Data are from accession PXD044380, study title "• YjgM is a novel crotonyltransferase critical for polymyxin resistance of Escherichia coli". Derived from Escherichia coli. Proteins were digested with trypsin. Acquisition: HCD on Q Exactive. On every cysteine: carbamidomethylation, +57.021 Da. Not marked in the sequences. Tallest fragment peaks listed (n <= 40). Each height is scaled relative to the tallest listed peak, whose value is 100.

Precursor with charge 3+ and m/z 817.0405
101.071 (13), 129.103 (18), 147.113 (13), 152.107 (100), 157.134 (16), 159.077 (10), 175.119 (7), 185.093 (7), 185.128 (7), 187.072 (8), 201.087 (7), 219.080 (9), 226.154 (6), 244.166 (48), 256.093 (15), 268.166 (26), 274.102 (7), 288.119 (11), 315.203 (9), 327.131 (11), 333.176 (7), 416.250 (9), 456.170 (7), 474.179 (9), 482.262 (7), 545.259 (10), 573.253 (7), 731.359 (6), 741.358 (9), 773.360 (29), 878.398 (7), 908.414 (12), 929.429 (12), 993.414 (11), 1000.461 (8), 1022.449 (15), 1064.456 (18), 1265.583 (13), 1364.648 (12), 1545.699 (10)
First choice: ADSAEVSMIPSTK[Crotonyl]ADM[Oxidation]DAETAPK
Probability: 99%
Chemical formula: C101H165N25O41S2 | Error: -1.6 ppm | Share of listed intensity explained: 62% | Bonds covered: 13 of 22 | Species: Escherichia coli | Precursor neutral mass: 2448.100 Da | Stretches of unproven order: A1-D2, A4-E5, S7-I9, P10-K13, D17-E19
Fragment matches:
101.071 13 unassigned
129.103 18 y1-18
147.113 13 y1
152.107 100 unassigned
157.134 16 unassigned
159.077 10 a2
175.119 7 unassigned
185.093 7 PS internal
185.128 7 unassigned
187.072 8 b2
201.087 7 AE internal
219.080 9 SM internal
226.154 6 y2-18
244.166 48 y2
256.093 15 b3-18
268.166 26 K[Crotonyl]A internal
274.102 7 b3
288.119 11 SAE internal
315.203 9 y3
327.131 11 b4-18
333.176 7 unassigned
416.250 9 y4
456.170 7 b5-18
474.179 9 b5
482.262 7 PSTK[Crotonyl] internal
545.259 10 a6
573.253 7 b6
731.359 6 y7
741.358 9 y14-64^2
773.360 29 y14^2
878.398 7 y8
908.414 12 unassigned
929.429 12 unassigned
993.414 11 y9
1000.461 8 y10-64
1022.449 15 unassigned
1064.456 18 y10
1265.583 13 unassigned
1364.648 12 unassigned
1545.699 10 y14